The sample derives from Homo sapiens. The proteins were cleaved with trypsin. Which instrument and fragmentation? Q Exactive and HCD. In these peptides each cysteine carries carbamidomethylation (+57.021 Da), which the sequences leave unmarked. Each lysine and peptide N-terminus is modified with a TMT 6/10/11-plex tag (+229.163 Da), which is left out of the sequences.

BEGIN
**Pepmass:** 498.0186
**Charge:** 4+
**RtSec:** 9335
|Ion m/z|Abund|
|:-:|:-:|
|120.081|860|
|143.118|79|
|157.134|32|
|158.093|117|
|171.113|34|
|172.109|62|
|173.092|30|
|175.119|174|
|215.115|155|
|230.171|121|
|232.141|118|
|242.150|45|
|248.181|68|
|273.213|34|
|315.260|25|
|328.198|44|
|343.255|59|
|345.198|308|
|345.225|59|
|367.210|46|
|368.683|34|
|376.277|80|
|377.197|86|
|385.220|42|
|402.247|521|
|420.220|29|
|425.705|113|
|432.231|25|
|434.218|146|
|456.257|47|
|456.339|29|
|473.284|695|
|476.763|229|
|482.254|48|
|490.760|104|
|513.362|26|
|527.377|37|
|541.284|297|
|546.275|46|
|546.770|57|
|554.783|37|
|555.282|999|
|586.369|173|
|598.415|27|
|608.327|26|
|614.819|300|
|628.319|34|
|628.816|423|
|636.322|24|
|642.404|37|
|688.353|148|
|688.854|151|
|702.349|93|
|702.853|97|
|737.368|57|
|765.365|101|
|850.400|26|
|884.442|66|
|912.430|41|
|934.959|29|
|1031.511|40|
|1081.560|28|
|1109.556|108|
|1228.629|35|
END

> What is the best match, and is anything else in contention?
DHRDNLEFFLAGIGR [0.99]

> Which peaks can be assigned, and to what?
175.119 y_1 | 232.141 y_2 | 345.225 y_3 | 402.247 y_4 | 473.284 y_5 | 586.369 y_6 | 345.198 b_1 | 482.254 b_2 | 377.197 b_4 2+ | 434.218 b_5 2+ | 490.760 b_6 2+ | 1109.556 b_7 | 555.282 b_7 2+ | 628.816 b_8 2+ | 702.349 b_9 2+ | 158.093 y_1-NH3 | 215.115 y_2-NH3 | 328.198 y_3-NH3 | 385.220 y_4-NH3 | 456.257 y_5-NH3 | 368.683 b_4-NH3 2+ | 850.400 b_5-NH3 | 425.705 b_5-NH3 2+ | 546.275 b_7-H2O 2+ | 546.770 b_7-NH3 2+ | 1081.560 a_7 | 143.118 int(GI-CO) | 171.113 int(GI) | 242.150 int(LAG) | 120.081 imm(F) | 230.171 tag ion | 702.853 b_9 2+ isotope